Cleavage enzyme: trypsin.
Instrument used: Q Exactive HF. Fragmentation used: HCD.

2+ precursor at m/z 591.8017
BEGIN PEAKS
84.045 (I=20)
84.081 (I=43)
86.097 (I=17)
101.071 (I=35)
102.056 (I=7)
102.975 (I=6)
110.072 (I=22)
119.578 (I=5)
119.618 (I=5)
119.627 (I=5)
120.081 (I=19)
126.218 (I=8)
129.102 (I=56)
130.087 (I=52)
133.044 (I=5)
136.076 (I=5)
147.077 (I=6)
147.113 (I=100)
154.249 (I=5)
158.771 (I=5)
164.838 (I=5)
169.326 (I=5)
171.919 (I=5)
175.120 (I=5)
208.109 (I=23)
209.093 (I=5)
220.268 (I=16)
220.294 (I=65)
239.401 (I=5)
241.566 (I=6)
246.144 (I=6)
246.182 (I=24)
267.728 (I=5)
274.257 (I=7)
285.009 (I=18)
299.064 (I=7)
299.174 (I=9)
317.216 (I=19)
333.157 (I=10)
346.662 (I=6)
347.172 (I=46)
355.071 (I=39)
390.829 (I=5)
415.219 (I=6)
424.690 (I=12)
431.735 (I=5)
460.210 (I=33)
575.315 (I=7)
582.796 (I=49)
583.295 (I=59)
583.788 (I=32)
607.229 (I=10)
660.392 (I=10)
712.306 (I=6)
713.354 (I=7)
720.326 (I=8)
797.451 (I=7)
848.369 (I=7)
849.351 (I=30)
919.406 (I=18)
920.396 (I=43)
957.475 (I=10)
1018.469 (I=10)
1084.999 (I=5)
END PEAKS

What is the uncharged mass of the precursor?
Using (m/z − 1.00728) × 2, the mass is 1181.589 Da.

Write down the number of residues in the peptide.
Residues: 10.

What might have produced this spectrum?
QPC[+57.0215]HTLEAVK
Posterior probability: 0.99

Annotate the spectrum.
[(147.113, "y1"), (246.182, "y2"), (317.216, "y3"), (660.392, "y6"), (797.451, "y7"), (957.475, "y8"), (129.102, "y1-H2O"), (130.087, "y1-NH3"), (208.109, "b2-H2O"), (209.093, "b2-NH3"), (607.229, "b5-NH3"), (720.326, "b6-NH3"), (848.369, "b7-H2O"), (849.351, "b7-NH3"), (424.690, "b7-H2O^2"), (919.406, "b8-H2O"), (920.396, "b8-NH3"), (460.210, "b8-H2O^2"), (1018.469, "b9-H2O"), (101.071, "a1"), (582.796, "precursor-H2O^2"), (583.295, "precursor-NH3^2"), (415.219, "int(TLEA)"), (84.045, "imm. E-H2O"), (84.081, "imm. K-NH3"), (86.097, "imm. L/I"), (102.056, "imm. E"), (110.072, "imm. H"), (133.044, "imm. C(cam)")]

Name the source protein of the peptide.
Probable phenylalanine--tRNA ligase, mitochondrial (PheRS-m, O16129), residues 226 to 235.

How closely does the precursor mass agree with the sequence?
The error is +2.2 ppm relative to the theoretical m/z of 591.8004.

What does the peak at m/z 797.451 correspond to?
The m/z 797.451 peak is y7, meaning the last 7 residues (HTLEAVK), charge 1+.